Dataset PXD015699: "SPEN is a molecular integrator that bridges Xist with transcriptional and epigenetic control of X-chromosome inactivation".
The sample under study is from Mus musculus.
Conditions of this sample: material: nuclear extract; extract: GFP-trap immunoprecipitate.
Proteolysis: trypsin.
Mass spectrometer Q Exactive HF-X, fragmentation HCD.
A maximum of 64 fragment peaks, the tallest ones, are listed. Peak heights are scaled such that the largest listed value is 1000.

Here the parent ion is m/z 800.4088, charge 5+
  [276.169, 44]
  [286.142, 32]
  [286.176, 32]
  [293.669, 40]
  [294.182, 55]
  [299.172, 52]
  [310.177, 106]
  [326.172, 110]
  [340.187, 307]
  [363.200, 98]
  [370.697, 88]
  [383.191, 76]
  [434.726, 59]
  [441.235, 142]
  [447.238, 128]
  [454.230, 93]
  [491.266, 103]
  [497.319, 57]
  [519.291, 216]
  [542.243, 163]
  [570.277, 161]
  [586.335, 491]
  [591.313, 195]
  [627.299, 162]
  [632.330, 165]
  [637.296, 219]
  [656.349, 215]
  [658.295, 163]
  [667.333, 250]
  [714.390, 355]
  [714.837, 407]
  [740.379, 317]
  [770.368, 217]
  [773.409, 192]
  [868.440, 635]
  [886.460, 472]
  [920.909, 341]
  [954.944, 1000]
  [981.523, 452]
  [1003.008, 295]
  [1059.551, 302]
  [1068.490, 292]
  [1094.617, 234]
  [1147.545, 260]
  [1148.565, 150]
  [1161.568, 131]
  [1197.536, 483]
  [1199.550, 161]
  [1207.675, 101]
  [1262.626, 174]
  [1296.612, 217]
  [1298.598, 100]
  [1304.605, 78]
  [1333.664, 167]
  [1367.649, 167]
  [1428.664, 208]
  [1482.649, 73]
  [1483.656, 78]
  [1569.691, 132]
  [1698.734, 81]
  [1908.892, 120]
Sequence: IIPTLEEGLQLPSPTATSQLPLESDAVECLNYQHYK
Probability: 85%
Also possible: something unlisted (prob. 15%)
Mods: none | Error: +1.1 ppm | Backbone bonds with an ion: 12 of 35 | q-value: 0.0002 | Source protein: Heterogeneous nuclear ribonucleoprotein K (Hnrnpk, P61979)
Assigned peaks:
  [276.169, 44] = ?
  [286.142, 32] = SPT internal
  [286.176, 32] = ?
  [293.669, 40] = ?
  [294.182, 55] = ?
  [299.172, 52] = GLQ internal
  [310.177, 106] = y2
  [326.172, 110] = ?
  [340.187, 307] = PLE internal
  [363.200, 98] = ?
  [370.697, 88] = ?
  [383.191, 76] = PSPT internal
  [434.726, 59] = ?
  [441.235, 142] = PTLE internal
  [447.238, 128] = y3
  [454.230, 93] = PSPTA internal
  [491.266, 103] = ?
  [497.319, 57] = ?
  [519.291, 216] = ?
  [542.243, 163] = PLESD internal
  [570.277, 161] = PTLEE internal
  [586.335, 491] = ?
  [591.313, 195] = ?
  [627.299, 162] = PTLEEG internal
  [632.330, 165] = ?
  [637.296, 219] = ?
  [656.349, 215] = ?
  [658.295, 163] = ?
  [667.333, 250] = ?
  [714.390, 355] = ?
  [714.837, 407] = ?
  [740.379, 317] = ?
  [770.368, 217] = ?
  [773.409, 192] = ?
  [868.440, 635] = ?
  [886.460, 472] = ?
  [920.909, 341] = ?
  [954.944, 1000] = y16^2+
  [981.523, 452] = ?
  [1003.008, 295] = ?
  [1059.551, 302] = ?
  [1068.490, 292] = y8
  [1094.617, 234] = b10
  [1147.545, 260] = ?
  [1148.565, 150] = ?
  [1161.568, 131] = ?
  [1197.536, 483] = y9
  [1199.550, 161] = ?
  [1207.675, 101] = b11
  [1262.626, 174] = ?
  [1296.612, 217] = y10
  [1298.598, 100] = ?
  [1304.605, 78] = ?
  [1333.664, 167] = ?
  [1367.649, 167] = y11
  [1428.664, 208] = ?
  [1482.649, 73] = y12
  [1483.656, 78] = y12 13C
  [1569.691, 132] = y13
  [1698.734, 81] = y14
  [1908.892, 120] = y16
Probably mixed in: KDWGWKHDFDLPELVATMLNFHGVSTR (4+, m/z 800.65): 276.169: y2, 363.200: y3, 519.291: y5, 656.349: y6, 1262.626: y11, 1333.664: y12, 1428.664: b11